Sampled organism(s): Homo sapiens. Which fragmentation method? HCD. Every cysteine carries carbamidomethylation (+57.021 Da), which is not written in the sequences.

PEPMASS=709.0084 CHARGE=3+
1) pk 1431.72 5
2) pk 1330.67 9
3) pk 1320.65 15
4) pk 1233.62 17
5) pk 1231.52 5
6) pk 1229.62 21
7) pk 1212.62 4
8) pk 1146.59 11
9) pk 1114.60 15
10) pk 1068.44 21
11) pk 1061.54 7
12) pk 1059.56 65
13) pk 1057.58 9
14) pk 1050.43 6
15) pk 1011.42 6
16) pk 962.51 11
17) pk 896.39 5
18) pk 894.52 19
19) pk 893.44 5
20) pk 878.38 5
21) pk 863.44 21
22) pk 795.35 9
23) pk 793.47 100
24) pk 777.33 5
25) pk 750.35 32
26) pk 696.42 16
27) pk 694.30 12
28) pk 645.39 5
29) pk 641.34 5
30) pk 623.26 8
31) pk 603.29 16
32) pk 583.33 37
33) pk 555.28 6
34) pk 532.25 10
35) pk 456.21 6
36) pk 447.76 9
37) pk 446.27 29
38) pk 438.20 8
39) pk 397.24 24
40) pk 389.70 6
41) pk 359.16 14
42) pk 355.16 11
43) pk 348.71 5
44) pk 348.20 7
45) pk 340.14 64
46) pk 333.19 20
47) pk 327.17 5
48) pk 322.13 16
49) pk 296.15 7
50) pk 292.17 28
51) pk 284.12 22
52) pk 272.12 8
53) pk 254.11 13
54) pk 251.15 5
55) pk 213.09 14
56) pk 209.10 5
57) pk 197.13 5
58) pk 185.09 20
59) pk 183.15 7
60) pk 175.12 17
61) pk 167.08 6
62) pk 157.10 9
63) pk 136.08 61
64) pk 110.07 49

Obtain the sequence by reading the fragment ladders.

The neutral mass of the precursor (m/z 709.0084, 3+) is 2124.003 Da.

From the C-terminus, the y series, with water plus one proton (19.018) as its origin:
y1 175.12: +156.10 = R
y3 333.19: +158.07 = possibly A + S, or G + T
y4 446.27: +113.08 = L/I
y5 583.33: +137.06 = H
y6 696.42: +113.09 = L/I
y7 793.47: +97.05 = P
y8 894.52: +101.05 = T
y9 1057.58: +163.06 = Y
y10 1114.60: +57.02 = G
y11 1229.62: +115.02 = possibly D
y12 1330.67: +101.05 = T
y13 1431.72: +101.05 = T
Whole peptide (MH+) minus the last y ion: 693.29 = residues not identified by this step

b ladder from the N-terminus, baseline proton = 1.007:
b(n) 340.14: +339.13 = residues not identified by this step
b(n) 623.26: +283.12 = possibly P + W
b(n) 694.30: +71.04 = A
b(n) 795.35: +101.05 = T
b(n) 896.39: +101.04 = T
b(n) 1011.42: +115.03 = possibly D
b(n) 1068.44: +57.02 = G

So far the sequence reads <gap 339.13><gap 283.12>ATT<gap 115.03>GYTPLHL<gap 158.07>R, with masses in place of the unread parts. L stands for leucine or isoleucine, which have the same mass.

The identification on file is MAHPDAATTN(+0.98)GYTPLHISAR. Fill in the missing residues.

MAH weighs 339.137, for the gap of 339.13.
PDA weighs 283.117, for the gap of 283.12.
N(+0.98) weighs 115.027, for the gap of 115.03.
SA weighs 158.069, for the gap of 158.07.
The whole peptide comes to 2124.006 Da, against 2124.003 measured.

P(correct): 0.99
Matched peaks:
y_7 793.47
b_3 340.14
imm Y 136.08
imm H 110.07
y_5 583.33
y_4 446.27
y_5++ 292.17
y_7++ 397.24
int(PDA) 284.12
b_11 1068.44
y_11 1229.62
y_3 333.19
int(PD-CO) 185.09
y_8 894.52
y_1 175.12
b_3-H2O 322.13
y_6 696.42
y_10 1114.60
int(DAAT) 359.16
int(PD) 213.09
b_7 694.30
int(PDAA) 355.16
y_9 1057.58
b_8 795.35
y_12 1330.67
y_8++ 447.76
b_6 623.26
int(PLH) 348.20
b_11-H2O 1050.43
int(PDAAT) 456.21
b_10 1011.42
b_8-H2O 777.33
y_13 1431.72
int(LH) 251.15
y_6++ 348.71
b_9 896.39
y_17++ 893.44
b_9-H2O 878.38
int(AH) 209.10